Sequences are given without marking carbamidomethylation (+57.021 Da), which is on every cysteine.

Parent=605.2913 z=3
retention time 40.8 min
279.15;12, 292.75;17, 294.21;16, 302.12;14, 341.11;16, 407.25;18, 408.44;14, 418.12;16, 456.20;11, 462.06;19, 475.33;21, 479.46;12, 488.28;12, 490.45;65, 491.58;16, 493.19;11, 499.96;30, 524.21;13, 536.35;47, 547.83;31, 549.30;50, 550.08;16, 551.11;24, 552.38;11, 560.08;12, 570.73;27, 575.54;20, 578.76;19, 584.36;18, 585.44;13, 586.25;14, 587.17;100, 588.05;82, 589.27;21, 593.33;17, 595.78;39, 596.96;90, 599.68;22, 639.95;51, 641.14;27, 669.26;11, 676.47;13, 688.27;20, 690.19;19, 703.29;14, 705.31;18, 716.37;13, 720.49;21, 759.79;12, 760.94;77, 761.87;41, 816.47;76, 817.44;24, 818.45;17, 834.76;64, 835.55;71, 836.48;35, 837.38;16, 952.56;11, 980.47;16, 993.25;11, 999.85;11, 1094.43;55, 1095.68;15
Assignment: MPDEETLYDLAELFK
Posterior probability: 99%
PTMs: none | Elemental formula: C82H124N16O28S | Matched intensity: 41% | Cleavages seen: 8 of 14 | Residues the ladder does not order: M1-T6, L10-A11
Fragment matches:
760.94  b13++
816.47  b7
835.55  y7
490.45  b8++
834.76  b14++
1094.43  b9
639.95  b11++
536.35  y4
836.48  y7 M+1
547.83  b9++
499.96  y8++
817.44  b7 M+1
599.68  precursor-H2O+++
720.49  y6
407.25  y3
294.21  y2
703.29  b6

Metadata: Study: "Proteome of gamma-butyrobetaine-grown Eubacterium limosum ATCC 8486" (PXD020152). The specimen is from Eubacterium limosum. Recorded for this sample: strain: ATCC 8486; genome: CP019962.1; material: cells; treatment: gamma-butyrobetaine as growth substrate; dose: 50 mM; medium: defined anaerobic low salt medium. The protease used was trypsin. The spectra were recorded on Orbitrap Fusion. Low-resolution MS/MS; allow 0.5 m/z on fragment masses.